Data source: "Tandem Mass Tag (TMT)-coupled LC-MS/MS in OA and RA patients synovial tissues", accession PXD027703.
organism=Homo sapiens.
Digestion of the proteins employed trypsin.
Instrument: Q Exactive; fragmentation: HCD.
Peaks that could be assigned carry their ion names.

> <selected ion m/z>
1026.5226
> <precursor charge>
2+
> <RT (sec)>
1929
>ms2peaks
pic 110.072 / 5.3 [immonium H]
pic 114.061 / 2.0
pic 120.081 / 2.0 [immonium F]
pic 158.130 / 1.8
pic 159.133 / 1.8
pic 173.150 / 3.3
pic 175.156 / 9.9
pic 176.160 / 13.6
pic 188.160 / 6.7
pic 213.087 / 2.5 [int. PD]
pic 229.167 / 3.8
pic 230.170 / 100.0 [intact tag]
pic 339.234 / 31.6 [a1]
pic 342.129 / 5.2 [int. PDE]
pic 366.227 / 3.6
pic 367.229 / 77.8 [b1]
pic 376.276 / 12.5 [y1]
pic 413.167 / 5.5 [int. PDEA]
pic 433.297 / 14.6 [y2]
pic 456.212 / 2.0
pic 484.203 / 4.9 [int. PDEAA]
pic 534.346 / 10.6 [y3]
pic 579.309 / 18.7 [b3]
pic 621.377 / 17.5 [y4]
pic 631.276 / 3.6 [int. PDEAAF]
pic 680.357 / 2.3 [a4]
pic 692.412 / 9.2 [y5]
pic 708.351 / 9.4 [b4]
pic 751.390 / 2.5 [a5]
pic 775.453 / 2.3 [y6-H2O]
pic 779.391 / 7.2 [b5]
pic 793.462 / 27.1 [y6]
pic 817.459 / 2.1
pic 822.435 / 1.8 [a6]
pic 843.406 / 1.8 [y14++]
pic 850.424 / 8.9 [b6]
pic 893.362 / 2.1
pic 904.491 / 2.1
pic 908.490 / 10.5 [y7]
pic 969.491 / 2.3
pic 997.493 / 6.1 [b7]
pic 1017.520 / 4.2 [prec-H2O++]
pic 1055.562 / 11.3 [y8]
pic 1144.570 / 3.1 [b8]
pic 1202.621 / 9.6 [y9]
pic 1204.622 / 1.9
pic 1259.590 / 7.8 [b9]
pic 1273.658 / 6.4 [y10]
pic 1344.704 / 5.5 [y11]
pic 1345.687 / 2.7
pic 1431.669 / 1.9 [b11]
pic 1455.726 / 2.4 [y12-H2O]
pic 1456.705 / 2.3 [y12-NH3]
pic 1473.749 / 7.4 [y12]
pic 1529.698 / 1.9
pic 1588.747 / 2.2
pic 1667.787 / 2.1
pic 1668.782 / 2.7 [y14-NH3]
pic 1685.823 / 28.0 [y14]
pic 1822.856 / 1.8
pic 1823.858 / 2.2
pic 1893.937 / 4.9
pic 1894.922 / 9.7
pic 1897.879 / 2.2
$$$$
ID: [+229.1629]-HPDEAAFFDTASTGK[+229.1629] (confidence 99%)
Modifications: a TMT 6/10/11-plex tag on the N-terminus and a TMT 6/10/11-plex tag on K15 | Mass error: -2.9 ppm | Explained intensity: 85% | Bond coverage: 13 of 14 | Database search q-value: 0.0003 | Protein: Fibrinogen alpha chain (FGA, P02671) | Residues: 513-527 | Organism: Homo sapiens | Residues whose order the peaks leave open: P2-D3